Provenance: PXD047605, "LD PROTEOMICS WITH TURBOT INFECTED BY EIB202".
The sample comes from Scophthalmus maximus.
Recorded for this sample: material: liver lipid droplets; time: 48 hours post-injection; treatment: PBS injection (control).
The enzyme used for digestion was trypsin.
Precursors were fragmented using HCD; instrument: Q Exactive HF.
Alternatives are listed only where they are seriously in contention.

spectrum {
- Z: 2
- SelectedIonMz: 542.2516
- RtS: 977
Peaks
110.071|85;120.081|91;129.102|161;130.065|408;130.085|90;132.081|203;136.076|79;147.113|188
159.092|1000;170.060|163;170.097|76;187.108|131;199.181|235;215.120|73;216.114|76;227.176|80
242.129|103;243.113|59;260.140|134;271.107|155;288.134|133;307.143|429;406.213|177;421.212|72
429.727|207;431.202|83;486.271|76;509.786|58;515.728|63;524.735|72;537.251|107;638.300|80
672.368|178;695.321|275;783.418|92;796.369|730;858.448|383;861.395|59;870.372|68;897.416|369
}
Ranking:
  WTTGTMVC(+57.02)K (prob. 99%)
PTMs: carbamidomethylation on C8
Calculated mass: 1082.4889 Da
Mass error: -0.2 ppm
Cleavages seen: 8 of 8
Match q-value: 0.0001
Stretches of unproven order: none
Fragment annotation: y1-H2O (129.10), y1-NH3 (130.09), y1 (147.11), immonium W (159.09), a2 (260.14), b2 (288.13), y2 (307.14), y3 (406.21), y4 (537.25), y5 (638.30), y6 (695.32), y7 (796.37), y8 (897.42)